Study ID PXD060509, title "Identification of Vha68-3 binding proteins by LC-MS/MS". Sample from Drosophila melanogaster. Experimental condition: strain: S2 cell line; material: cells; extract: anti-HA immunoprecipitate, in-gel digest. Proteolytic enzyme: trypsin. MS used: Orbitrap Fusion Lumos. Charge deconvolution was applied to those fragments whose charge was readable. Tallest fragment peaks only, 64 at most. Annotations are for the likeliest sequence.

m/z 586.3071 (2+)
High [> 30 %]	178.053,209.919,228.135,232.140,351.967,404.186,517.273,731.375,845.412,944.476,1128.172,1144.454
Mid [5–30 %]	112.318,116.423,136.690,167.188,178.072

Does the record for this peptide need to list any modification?
No, none.

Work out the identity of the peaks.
{"845.412": "y8", "944.476": "y9", "228.135": "b2", "517.273": "y5", "404.186": "y4", "232.140": "y2", "731.375": "y7"}

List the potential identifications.
LNVNDVIGDGR (99%)

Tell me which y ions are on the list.
y2, y4, y5, y7, y8 and y9.

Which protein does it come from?
Putative inactive tyrosine-protein kinase Wsck (Wsck, P83097), residues 493 to 503.

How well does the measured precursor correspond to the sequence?
+0.3 ppm, based on a calculated m/z of 586.3069.